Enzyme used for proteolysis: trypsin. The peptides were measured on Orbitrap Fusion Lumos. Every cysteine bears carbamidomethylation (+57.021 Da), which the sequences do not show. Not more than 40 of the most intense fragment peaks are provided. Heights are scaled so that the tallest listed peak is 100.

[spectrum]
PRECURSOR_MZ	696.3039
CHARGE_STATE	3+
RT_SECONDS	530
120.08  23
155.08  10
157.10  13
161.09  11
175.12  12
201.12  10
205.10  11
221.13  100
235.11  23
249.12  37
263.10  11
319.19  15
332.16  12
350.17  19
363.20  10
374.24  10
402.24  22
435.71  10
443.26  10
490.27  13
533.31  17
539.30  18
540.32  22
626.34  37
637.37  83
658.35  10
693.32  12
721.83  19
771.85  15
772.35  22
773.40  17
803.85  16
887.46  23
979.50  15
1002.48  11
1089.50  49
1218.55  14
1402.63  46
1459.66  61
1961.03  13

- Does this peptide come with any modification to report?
  Yes. Modification(s): oxidation on M5.

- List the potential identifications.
  - TFTMM[+15.9949]GPSESDNFSHNLR 0.95

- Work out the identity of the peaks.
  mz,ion
120.08,imm. F
155.08,internal-GP
175.12,y1
221.13,a2
235.11,internal-FS
249.12,b2
332.16,b3-H2O
350.17,b3
402.24,y3
435.71,y7-NH3++
539.30,y4
626.34,y5
693.32,y12-NH3++
721.83,y13-NH3++
771.85,y14-CH4SO++
773.40,y6
803.85,y14++
887.46,y7
1002.48,y8
1089.50,y9
1218.55,y10
1402.63,y12
1459.66,y13

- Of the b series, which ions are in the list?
  b2 and b3.

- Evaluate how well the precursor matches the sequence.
  The calculated m/z equals 696.3034; accordingly, the error equals +0.7 ppm.